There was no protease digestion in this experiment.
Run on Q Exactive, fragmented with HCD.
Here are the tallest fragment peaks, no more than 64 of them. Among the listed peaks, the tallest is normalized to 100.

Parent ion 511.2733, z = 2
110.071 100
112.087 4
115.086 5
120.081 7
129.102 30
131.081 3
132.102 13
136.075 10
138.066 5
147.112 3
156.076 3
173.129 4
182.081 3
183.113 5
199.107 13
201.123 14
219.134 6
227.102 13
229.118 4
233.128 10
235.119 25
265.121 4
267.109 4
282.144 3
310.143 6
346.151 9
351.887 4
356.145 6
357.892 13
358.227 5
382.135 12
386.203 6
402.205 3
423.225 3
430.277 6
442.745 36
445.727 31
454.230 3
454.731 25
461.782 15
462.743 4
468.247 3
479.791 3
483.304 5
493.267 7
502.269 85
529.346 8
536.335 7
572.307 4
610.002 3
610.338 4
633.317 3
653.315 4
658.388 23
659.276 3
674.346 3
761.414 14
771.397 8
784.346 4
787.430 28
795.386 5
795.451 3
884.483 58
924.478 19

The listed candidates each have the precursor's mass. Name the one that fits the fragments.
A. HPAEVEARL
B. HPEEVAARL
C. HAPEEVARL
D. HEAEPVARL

Choice B (HPEEVAARL). Count of matched b and y ions: 6 for A, 9 for B, 4 for C and 5 for D.

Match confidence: near certain, 99%
Identified fragments: 110.071: imm(H) | 502.269: precursor-H2O++ | 884.483: y8 | 442.745: y8++ | 445.727: b8++ | 787.430: y7 | 235.119: b2 | 658.388: y6 | 201.123: EV-CO internal | 132.102: y1 | 199.107: PE-CO internal | 227.102: PE internal | 346.151: b3-H2O | 529.346: y5 | 356.145: PEE internal | 430.277: y4 | 229.118: EV internal | 112.087: imm(R-NH3)